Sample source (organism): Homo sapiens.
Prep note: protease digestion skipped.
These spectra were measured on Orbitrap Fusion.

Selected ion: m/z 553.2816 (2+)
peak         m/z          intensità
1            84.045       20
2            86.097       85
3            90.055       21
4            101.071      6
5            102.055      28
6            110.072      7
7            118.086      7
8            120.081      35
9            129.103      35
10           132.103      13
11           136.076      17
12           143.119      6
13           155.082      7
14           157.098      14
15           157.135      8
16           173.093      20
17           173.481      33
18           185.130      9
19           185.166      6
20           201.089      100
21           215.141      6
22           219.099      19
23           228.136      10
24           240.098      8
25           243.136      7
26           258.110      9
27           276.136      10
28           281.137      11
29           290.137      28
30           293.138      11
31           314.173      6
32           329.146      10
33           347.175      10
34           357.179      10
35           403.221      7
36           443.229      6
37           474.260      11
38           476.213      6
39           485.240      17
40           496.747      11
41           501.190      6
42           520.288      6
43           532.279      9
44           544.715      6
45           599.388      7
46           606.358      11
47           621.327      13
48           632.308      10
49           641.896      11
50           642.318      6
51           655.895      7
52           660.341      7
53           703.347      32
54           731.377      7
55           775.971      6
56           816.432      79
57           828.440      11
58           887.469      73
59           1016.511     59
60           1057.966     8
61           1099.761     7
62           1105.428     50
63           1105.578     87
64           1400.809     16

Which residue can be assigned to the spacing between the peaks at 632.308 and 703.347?
Subtraction gives 71.039, which matches the residue mass of alanine (A) (71.037).

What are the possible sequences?
GVAEQFAIAEA 99%

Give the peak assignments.
84.045 immonium E-H2O; 86.097 immonium L/I; 90.055 y1+; 101.071 immonium Q; 102.055 immonium E; 120.081 immonium F; 129.103 a2+; 157.098 b2+; 157.135 internal AI-CO; 185.130 internal AI; 201.089 y2-H2O+; 219.099 y2+; 228.136 b3+; 240.098 internal EQ-H2O; 258.110 internal EQ; 276.136 internal QF; 290.137 y3+; 314.173 internal IAE; 329.146 internal AEQ; 347.175 internal QFA; 357.179 b4+; 403.221 y4+; 474.260 y5+; 485.240 b5+; 621.327 y6+; 632.308 b6+; 703.347 b7+; 731.377 y7-H2O+; 816.432 b8+; 887.469 b9+; 1016.511 b10+

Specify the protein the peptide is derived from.
Protein FAM131A (FAM131A, Q6UXB0), residues 170 to 180.

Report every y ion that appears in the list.
y1, y2, y3, y4, y5 and y6.

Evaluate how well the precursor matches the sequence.
Theory gives m/z 553.2798; the error is then +3.2 ppm.

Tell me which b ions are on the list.
b2, b3, b4, b5, b6, b7, b8, b9 and b10.